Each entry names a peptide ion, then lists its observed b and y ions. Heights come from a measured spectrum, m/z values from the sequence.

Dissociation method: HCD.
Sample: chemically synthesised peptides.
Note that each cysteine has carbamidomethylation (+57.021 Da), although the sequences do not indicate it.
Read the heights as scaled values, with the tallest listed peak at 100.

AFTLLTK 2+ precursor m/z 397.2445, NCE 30
147.113 20 y1+
219.113 24 b2+
248.160 64 y2+
320.160 5 b3+
361.245 46 y3+
361.726 2 y6++
474.329 25 y4+
575.376 100 y5+
722.445 16 y6+

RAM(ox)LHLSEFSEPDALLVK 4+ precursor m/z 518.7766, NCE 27
147.113 7 y1+
246.181 3 y2+
313.166 3 b5++
359.265 3 y3+
369.708 3 b6++
378.237 100 y7++
396.866 3 b10+++
413.224 7 b7++
472.349 3 y4+
477.745 49 b8++
543.386 8 y5+
551.279 40 b9++
594.795 31 b10++
625.324 5 b5+
639.333 2 y17+++
658.413 13 y6+
659.316 22 b11++
738.408 6 b6+
755.466 63 y7+
765.356 3 b13++
800.875 2 b14++
825.440 1 b7+
884.509 2 y8+
954.483 2 b8+

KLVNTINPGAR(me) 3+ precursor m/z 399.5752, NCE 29
189.135 21 y1+
207.627 30 y4++
242.186 3 b2+
260.172 4 y2+
264.648 2 y5++
317.193 20 y3+
341.255 9 b3+
414.246 100 y4+
455.298 8 b4+
528.289 98 y5+
556.345 60 b5+
669.429 9 b6+

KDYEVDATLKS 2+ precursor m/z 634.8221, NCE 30
106.050 4 y1+
234.145 53 y2+
244.129 18 b2+
347.229 10 y3+
407.193 6 b3+
448.277 4 y4+
519.314 14 y5+
536.235 8 b4+
582.301 6 b10++
634.341 100 y6+
733.409 8 y7+
750.330 18 b6+
821.368 14 b7+
862.452 10 y8+
922.415 31 b8+
1025.515 20 y9+
1035.499 45 b9+
1140.542 31 y10+

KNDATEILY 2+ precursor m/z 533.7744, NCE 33
182.081 83 y1+
295.165 29 y2+
358.172 5 b3+
429.209 4 b4+
530.257 13 b5+
659.299 74 b6+
772.384 100 b7+
885.468 24 b8+

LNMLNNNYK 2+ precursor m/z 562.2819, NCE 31
147.113 8 y1+
228.134 100 b2+
310.176 9 y2+
359.175 21 b3+
424.219 10 y3+
448.718 3 y7++
538.262 18 y4+
652.305 77 y5+
765.389 64 y6+
896.429 69 y7+
1010.472 28 y8+

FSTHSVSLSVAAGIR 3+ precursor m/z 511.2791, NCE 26
175.119 5 y1+
235.108 8 b2+
244.153 5 y5++
288.203 3 y2+
293.687 4 y6++
345.224 31 y3+
416.262 49 y4+
430.219 2 b8++
473.214 1 b4+
473.735 7 b9++
487.299 100 y5+
523.269 3 b10++
558.788 4 b11++
560.246 4 b5+
586.367 29 y6+
659.315 5 b6+
673.399 23 y7+
746.347 11 b7+
786.483 25 y8+
859.431 7 b8+
946.463 18 b9+
1045.531 2 b10+